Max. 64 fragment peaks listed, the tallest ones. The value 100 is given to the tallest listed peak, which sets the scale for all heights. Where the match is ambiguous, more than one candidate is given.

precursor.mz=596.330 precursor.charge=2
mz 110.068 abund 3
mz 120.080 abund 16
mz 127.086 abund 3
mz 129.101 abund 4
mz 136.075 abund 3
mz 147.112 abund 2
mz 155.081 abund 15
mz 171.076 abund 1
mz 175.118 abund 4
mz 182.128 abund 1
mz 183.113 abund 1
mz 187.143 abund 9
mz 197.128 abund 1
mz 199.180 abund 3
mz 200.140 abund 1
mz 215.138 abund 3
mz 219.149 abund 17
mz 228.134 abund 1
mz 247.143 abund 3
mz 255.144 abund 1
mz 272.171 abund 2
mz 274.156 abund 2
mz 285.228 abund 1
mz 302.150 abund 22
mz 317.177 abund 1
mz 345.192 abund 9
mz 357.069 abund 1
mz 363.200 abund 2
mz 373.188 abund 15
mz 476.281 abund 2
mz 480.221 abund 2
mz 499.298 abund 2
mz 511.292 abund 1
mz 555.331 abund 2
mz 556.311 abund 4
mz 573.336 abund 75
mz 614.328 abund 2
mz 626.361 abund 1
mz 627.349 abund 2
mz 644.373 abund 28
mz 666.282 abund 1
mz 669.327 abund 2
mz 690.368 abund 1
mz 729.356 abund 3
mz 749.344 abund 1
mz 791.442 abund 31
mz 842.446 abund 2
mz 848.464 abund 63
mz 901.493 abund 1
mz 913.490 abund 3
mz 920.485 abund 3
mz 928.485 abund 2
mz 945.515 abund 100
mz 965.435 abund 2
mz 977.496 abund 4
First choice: FVPGFAPLTSR, probability 99%
Molecular formula: C57H86N14O14; Backbone bonds with an ion: 8 of 10; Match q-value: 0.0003; Source protein: Tubulin beta chain (g.28965, A0A1B6FQ04); Peptide ends: one end was not made by the enzyme; Order not shown by the fragments: F1-V2, T9-S10
Assignments: 120.080: imm(F), 127.086: internal PG-CO, 155.081: internal PG, 175.118: y(1), 187.143: internal LT-CO, 197.128: internal VP, 215.138: internal LT, 219.149: a(2), 247.143: b(2), 302.150: internal PGF, 345.192: y(3)-H2O, 363.200: y(3), 373.188: internal PGFA, 476.281: y(4), 555.331: y(5)-H2O, 556.311: y(5)-NH3, 573.336: y(5), 626.361: y(6)-H2O, 627.349: y(6)-NH3, 644.373: y(6), 791.442: y(7), 848.464: y(8), 928.485: y(9)-NH3, 945.515: y(9)

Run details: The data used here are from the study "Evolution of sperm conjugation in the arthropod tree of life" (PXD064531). Protease used: trypsin. Recorded on Orbitrap Fusion Lumos.